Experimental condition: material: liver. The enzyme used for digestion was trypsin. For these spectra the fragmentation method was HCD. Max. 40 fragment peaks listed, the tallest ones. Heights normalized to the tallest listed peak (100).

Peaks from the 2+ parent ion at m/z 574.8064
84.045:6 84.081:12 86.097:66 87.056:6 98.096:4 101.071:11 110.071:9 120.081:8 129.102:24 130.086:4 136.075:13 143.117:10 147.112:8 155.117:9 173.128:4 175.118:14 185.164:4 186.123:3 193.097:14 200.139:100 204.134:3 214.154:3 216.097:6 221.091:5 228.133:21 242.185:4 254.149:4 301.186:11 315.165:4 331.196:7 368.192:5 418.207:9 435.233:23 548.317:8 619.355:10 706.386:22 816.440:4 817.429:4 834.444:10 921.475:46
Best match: (+57.02)-GLSQSALPYR (prob. 0.65)
Peak annotations:
84.045  immonium Q-NH3
86.097  immonium L/I
87.056  a1
101.071  immonium Q
136.075  immonium Y
175.118  y1
200.139  a2
216.097  internal SQ
228.133  b2
315.165  b3
418.207  y3-NH3
435.233  y3
548.317  y4
619.355  y5
706.386  y6
816.440  y7-H2O
834.444  y7
921.475  y8